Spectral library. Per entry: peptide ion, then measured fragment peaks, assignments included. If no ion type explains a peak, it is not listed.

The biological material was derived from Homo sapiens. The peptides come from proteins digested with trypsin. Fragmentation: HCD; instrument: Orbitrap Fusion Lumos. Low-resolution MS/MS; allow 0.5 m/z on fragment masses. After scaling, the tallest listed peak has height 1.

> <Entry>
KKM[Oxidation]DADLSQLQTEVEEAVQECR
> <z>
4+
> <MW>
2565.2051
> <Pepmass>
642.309
m/z & intensidade & atribuição \\
175.18 & 0.147 & y1 \\
229.14 & 0.127 & a2 \\
278.17 & 0.320 & y2 \\
407.21 & 0.364 & y3 \\
453.37 & 0.228 & b8++ \\
501.35 & 0.113 & b4-H2O \\
517.43 & 0.359 & b9++ \\
535.20 & 1.000 & y4 \\
536.14 & 0.319 & y4 isotope \\
634.30 & 0.720 & y5 \\
635.35 & 0.219 & y5 isotope \\
688.51 & 0.176 & b12++ \\
705.33 & 0.535 & y6 or b6 \\
744.08 & 0.382 & b13-H2O++ \\
753.06 & 0.422 & b13++ \\
802.57 & 0.279 & b14++ \\
834.41 & 0.492 & y7 \\
835.45 & 0.239 & y7 isotope \\
867.26 & 0.280 & b15++ \\
931.64 & 0.328 & y16++ or b16++ \\
963.48 & 0.432 & y8 \\
964.47 & 0.238 & y8 isotope \\
967.23 & 0.197 & b17++ \\
1062.54 & 0.197 & y9 \\
1063.51 & 0.118 & y9 isotope \\
Reliability: 99%